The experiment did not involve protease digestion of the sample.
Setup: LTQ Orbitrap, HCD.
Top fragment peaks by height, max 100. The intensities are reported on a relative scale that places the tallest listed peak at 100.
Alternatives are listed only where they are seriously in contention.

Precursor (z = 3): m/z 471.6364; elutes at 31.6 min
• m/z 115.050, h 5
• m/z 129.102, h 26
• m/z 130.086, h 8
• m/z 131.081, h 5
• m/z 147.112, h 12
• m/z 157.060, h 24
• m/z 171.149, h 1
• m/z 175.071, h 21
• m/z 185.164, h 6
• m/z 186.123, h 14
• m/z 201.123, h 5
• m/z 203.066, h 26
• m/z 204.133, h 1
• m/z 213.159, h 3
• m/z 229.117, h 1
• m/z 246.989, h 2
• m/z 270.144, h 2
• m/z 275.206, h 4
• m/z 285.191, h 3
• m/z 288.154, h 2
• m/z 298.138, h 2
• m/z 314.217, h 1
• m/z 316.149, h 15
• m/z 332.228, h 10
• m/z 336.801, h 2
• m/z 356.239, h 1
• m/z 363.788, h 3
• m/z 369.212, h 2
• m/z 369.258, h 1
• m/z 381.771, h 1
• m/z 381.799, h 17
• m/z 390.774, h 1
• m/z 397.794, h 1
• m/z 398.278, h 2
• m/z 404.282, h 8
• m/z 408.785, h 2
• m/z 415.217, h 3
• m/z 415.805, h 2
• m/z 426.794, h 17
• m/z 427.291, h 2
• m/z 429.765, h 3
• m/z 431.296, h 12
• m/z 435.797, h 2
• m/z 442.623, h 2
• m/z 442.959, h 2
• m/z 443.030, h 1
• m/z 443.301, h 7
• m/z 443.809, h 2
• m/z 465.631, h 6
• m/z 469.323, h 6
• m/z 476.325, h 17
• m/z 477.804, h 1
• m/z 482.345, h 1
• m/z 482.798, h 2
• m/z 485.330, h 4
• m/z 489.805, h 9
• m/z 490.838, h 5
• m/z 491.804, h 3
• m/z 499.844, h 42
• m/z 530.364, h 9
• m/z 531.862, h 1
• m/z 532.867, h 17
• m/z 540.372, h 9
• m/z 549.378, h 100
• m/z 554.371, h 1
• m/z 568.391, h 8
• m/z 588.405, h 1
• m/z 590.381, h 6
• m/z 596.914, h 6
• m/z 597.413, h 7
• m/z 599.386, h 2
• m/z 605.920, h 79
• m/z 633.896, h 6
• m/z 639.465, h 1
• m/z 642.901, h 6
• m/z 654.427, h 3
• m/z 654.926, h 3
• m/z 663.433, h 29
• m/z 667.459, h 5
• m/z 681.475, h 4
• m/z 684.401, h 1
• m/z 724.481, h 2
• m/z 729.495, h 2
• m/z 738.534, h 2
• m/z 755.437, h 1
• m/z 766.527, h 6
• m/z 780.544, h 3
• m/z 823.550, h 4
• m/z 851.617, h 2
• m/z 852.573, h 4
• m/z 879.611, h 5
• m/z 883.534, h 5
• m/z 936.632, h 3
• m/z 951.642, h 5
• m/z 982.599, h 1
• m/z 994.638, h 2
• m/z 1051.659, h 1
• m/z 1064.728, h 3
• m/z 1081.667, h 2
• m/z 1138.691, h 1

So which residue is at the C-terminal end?
It is lysine (K).

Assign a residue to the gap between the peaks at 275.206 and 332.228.
Spacing 57.022 -> glycine (G), residue mass 57.021.

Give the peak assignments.
y1 147.112
y2 275.206
y3 332.228
y4 431.296
y5 530.364
y7 729.495
y8^2 443.301
y9^2 499.844
y10^2 549.378
y11^2 605.920
y11^3 404.282
y12^2 663.433
y12^3 442.623
b2 203.066
b3 316.149
b4 415.217
b6 684.401
b7 755.437
b8 883.534
b9 982.599
b9^2 491.804
b10 1081.667
b11 1138.691
b12^2 633.896
y1-H2O 129.102
y1-NH3 130.086
y3-H2O 314.217
y12-H2O^2 654.427
y12-NH3^2 654.926
b3-H2O 298.138
b9-H2O^2 482.798
a2 175.071
a3 288.154
p-H2O^3 465.631
IV-CO internal 185.164
GK internal 186.123
DI-CO internal 201.123
IV internal 213.159
DI internal 229.117
VGK internal 285.191
RAK internal 356.239
VIR internal 369.258
AKVV internal 398.278
IRAK internal 469.323
IVIR internal 482.345
y12^3 13C 442.959

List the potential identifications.
SDIVIRAKVVGKK
Confidence: 0.99